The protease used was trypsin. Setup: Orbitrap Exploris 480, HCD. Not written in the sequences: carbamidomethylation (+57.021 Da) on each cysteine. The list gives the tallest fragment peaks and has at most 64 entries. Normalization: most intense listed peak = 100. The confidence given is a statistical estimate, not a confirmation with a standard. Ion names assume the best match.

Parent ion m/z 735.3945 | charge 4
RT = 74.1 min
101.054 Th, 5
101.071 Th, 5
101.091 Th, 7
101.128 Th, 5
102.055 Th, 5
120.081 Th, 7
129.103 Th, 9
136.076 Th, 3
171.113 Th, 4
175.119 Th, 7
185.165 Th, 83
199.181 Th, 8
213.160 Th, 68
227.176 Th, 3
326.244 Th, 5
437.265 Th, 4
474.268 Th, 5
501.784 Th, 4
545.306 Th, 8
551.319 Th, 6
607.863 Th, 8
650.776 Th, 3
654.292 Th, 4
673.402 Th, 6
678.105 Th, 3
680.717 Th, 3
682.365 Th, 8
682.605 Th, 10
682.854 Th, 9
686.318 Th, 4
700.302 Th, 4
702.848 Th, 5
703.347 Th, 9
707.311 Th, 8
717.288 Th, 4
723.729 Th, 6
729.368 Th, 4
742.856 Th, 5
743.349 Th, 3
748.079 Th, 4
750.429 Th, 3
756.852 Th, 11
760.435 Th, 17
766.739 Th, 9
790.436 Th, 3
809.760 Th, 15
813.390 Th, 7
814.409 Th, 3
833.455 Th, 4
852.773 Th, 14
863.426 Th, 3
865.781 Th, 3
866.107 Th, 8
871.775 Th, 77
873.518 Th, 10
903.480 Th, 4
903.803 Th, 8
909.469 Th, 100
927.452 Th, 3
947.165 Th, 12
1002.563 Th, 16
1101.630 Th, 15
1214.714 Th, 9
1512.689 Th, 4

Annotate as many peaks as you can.
101.071 → imm Q
102.055 → imm E
171.113 → LG internal
175.119 → y1
185.165 → a2
199.181 → LL-CO internal
213.160 → b2
227.176 → LL internal
326.244 → b3
437.265 → y7²⁺
501.784 → y8²⁺
545.306 → y4
551.319 → y9²⁺
607.863 → y10²⁺
673.402 → y5
680.717 → y17³⁺
723.729 → y18³⁺
750.429 → y13²⁺
760.435 → y6
766.739 → y19³⁺
809.760 → y20³⁺
813.390 → b14²⁺
852.773 → y21³⁺
871.775 → y22³⁺
873.518 → y7
909.469 → y23³⁺
947.165 → y24³⁺
1002.563 → y8
1101.630 → y9
1214.714 → y10

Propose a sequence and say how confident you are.
  VLLGEEEEQRQQEGVIVELSKEQIR (0.99)

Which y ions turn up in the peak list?
y1, y4, y5, y6, y7, y8, y9, y10, y13, y17, y18, y19, y20, y21, y22, y23 and y24.

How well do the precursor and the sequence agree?
theoretical_mz=735.3925; error=+2.8 ppm.

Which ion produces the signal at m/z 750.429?
m/z 750.429 is identified as y13²⁺, representing the last 13 residues (EGVIVELSKEQIR), charge 2+.